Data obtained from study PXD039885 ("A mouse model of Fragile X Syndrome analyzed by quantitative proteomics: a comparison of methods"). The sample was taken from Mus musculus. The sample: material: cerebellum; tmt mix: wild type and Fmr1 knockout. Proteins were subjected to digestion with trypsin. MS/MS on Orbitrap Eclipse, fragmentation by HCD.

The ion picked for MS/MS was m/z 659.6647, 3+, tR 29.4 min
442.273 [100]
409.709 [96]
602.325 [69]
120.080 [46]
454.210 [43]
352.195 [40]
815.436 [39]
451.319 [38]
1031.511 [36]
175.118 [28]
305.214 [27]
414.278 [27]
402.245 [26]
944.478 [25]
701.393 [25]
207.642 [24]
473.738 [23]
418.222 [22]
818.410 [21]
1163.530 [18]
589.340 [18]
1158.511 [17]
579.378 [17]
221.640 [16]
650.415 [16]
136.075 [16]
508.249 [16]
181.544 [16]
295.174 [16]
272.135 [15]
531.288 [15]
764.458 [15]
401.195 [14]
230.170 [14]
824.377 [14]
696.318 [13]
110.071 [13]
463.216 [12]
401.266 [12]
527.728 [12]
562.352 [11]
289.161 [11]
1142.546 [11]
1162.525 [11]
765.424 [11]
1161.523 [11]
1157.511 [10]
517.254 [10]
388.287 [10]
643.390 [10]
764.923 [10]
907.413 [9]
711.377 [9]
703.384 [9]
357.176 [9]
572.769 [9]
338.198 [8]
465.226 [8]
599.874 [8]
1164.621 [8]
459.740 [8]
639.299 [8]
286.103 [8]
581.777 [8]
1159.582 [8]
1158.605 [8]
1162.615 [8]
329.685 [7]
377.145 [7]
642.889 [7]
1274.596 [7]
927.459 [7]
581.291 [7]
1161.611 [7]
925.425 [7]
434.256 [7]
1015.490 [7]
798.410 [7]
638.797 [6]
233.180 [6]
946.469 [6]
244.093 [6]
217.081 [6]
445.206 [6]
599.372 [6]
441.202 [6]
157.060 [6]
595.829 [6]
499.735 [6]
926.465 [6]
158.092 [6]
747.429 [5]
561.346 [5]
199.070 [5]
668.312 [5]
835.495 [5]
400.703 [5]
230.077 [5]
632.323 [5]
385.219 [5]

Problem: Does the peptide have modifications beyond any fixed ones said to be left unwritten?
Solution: Yes: a TMTpro tag on the N-terminus.

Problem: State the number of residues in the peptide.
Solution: 14 residues long.

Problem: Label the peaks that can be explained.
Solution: imm H (110.071), imm F (120.080), y_1-NH3+ (158.092), y_1+ (175.118), internal-SE-H2O (199.070), internal-SE (217.081), b_1++ (221.640), internal-ND (230.077), internal-DQ (244.093), y_2-NH3+ (272.135), y_2+ (289.161), b_2++ (295.174), whole tag (305.214), b_3++ (352.195), internal-EIN (357.176), internal-FND (377.145), y_3-NH3+ (385.219), b_4-H2O++ (400.703), b_4-NH3++ (401.195), y_3+ (402.245), b_4++ (409.709), a_1+ (414.278), b_1+ (442.273), b_5-NH3++ (465.226), b_5++ (473.738), b_6-H2O++ (508.249), b_6++ (517.254), y_4+ (531.288), a_2+ (561.346), b_7-H2O++ (572.769), b_7++ (581.777), b_2+ (589.340), y_5+ (602.325), b_8++ (638.797), b_8++ iso1 (639.299), y_6+ (701.393), b_3+ (703.384), y_7-NH3+ (798.410), y_7+ (815.436), b_4+ (818.410), y_8-H2O+ (926.465), y_8-NH3+ (927.459), y_8+ (944.478), b_5+ (946.469), b_6-H2O+ (1015.490), y_9+ (1031.511), y_10-NH3+ (1142.546), y_11+ (1274.596)

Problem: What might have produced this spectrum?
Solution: [+304.2071]-HFNDQSENVAEINR
P(correct): 99%
Next best: -

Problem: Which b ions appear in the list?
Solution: b1, b2, b3, b4, b5, b6, b7 and b8.